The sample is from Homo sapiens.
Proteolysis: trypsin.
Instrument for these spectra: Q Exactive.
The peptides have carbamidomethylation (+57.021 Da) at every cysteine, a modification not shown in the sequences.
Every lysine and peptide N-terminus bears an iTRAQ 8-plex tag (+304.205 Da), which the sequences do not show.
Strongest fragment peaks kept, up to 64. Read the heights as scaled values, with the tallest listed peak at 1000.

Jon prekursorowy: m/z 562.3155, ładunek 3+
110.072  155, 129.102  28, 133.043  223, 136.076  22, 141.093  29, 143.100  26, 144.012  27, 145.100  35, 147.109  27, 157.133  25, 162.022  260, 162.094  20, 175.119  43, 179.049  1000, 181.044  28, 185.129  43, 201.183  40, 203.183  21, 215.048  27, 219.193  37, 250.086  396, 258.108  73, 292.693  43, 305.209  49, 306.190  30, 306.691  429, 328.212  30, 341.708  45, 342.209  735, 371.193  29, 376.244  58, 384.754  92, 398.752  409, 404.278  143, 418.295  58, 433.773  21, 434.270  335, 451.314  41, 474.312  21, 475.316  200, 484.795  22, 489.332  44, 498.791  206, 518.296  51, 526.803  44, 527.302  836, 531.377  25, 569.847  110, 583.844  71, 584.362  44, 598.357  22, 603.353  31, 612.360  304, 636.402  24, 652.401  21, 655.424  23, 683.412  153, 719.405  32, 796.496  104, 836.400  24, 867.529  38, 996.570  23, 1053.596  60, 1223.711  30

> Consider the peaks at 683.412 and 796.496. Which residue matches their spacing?
The interval measures 113.084 and matches leucine or isoleucine (L/I), residue mass 113.084.

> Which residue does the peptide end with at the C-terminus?
The residue is cysteine (C).

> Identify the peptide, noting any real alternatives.
VAHALAEGLGVIAC
Estimated confidence: firm

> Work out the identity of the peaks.
imm(H) (110.072); imm(C(cam)) (133.043); internal-AL-CO (157.133); y1 (179.049); internal-AL (185.129); y2 (250.086); internal-AEG (258.108); whole tag (305.209); b3^2+ (306.691); b4^2+ (342.209); internal-LAEG (371.193); b5^2+ (398.752); b1 (404.278); b6^2+ (434.270); b2 (475.316); b7^2+ (498.791); b8-H2O^2+ (518.296); b8^2+ (527.302); b9^2+ (583.844); b10-H2O^2+ (603.353); b10^2+ (612.360); b4 (683.412); b5 (796.496); b6 (867.529); b7 (996.570); b8 (1053.596); b10 (1223.711)

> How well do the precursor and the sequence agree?
The error is -2.3 ppm relative to the theoretical m/z of 562.3168.

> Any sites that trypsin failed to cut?
Count: 0.

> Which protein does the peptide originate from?
Triosephosphate isomerase (TPI1, P60174), residues 114 to 127.

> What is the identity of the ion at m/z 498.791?
That's b7^2+ at m/z 498.791, in other words the first 7 residues (VAHALAE), charge 2+.